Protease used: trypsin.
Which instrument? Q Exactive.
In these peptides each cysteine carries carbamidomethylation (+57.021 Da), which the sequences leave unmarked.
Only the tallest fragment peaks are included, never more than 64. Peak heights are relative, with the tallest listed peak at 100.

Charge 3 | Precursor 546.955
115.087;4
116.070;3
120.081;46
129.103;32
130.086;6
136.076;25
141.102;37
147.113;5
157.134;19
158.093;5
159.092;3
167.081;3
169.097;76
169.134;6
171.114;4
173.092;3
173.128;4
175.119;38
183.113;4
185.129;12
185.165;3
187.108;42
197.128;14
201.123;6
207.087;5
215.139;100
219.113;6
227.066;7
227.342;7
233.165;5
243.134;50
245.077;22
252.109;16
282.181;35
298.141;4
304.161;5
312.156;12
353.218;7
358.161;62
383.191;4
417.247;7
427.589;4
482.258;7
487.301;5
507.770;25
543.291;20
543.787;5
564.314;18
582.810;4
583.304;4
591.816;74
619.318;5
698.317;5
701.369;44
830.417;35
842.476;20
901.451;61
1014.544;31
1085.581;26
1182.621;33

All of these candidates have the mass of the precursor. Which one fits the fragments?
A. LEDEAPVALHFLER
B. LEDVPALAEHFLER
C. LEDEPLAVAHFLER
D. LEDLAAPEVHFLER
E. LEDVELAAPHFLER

Answer B: LEDVPALAEHFLER. Counting the matched b and y ions gives 7 for A, 15 for B, 7 for C, 7 for D and 9 for E.

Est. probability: 0.99
Identified fragments: 175.119 y1; 304.161 y2; 417.247 y3; 564.314 y4; 701.369 y5; 830.417 y6; 901.451 y7; 1014.544 y8; 507.770 y8++; 1085.581 y9; 543.291 y9++; 1182.621 y10; 591.816 y10++; 243.134 b2; 358.161 b3; 158.093 y1-NH3; 582.810 y10-H2O++; 583.304 y10-NH3++; 215.139 a2; 141.102 internal PA-CO; 157.134 internal AL-CO; 169.097 internal PA; 169.134 internal VP-CO; 185.129 internal AL; 197.128 internal VP; 227.066 internal ED-H2O; 245.077 internal ED; 282.181 internal PAL; 312.156 internal DVP; 353.218 internal PALA; 383.191 internal DVPA; 482.258 internal PALAE; 619.318 internal PALAEH; 120.081 immonium F